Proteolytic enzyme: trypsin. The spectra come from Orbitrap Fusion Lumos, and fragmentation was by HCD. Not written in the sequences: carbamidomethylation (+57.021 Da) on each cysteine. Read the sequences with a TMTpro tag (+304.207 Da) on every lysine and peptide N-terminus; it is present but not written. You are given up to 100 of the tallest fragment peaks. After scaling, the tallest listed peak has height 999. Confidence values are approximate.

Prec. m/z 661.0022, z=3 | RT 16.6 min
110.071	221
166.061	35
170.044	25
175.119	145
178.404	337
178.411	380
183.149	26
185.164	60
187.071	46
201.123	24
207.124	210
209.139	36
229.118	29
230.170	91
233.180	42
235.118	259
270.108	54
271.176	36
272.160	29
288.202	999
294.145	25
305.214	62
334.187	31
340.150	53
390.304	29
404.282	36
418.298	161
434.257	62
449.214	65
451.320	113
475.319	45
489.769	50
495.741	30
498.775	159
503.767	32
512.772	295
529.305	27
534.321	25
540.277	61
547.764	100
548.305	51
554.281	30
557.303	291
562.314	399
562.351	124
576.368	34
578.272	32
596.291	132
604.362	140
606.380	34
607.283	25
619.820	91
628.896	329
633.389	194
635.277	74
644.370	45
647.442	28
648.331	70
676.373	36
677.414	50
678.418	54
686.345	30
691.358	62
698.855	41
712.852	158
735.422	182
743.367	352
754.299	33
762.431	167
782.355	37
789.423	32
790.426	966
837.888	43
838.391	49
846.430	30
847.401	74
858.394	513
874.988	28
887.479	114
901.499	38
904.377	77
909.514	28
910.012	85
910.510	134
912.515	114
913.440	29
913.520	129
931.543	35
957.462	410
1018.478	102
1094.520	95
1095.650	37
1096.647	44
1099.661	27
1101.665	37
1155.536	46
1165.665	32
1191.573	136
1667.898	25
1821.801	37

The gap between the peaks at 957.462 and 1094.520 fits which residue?
Taking the difference yields 137.058, in agreement with histidine (H), residue mass 137.059.

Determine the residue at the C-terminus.
R, arginine.

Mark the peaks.
- y1 +R, 175.119
- y2 +L, 288.202
- y5 +PGD, 557.303
- y6 +E, 686.345
- y7 +G, 743.367
- y8 +D, 858.394
- y9 +V, 957.462
- y10 +H, 1094.520
- y10²⁺, 547.764
- y11 +P, 1191.573
- y11²⁺, 596.291
- y15²⁺, 782.355
- b1 +I, 418.298
- b2 +G, 475.319
- b3 +E, 604.362
- b5 +GE, 790.426
- b6 +P, 887.479
- b7²⁺ +H, 512.772
- b9²⁺ +VD, 619.820
- b10²⁺ +G, 648.331
- b11²⁺ +E, 712.852
- b14²⁺ +PGD, 847.401
- y2-NH3, 271.176
- y5-NH3, 540.277
- b7-H2O²⁺, 503.767
- b14-H2O²⁺, 838.391
- a1, 390.304
- a3, 576.368
- a5, 762.431
- int GE, 187.071
- int DL-CO, 201.123
- int PH-CO, 207.124
- int DL, 229.118
- int PH, 235.118
- int PGD, 270.108
- int PHV, 334.187
- int PHVD, 449.214
- int PHVDGE, 635.277
- H immonium, 110.071
- cleaved tag, 305.214

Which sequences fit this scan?
IGEGEPHVDGEPGDLR (99%)

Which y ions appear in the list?
y1, y2, y5, y6, y7, y8, y9, y10, y11 and y15.

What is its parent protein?
DnaJ homolog subfamily B member 11 (DNAJB11, Q9UBS4), residues 225 to 240.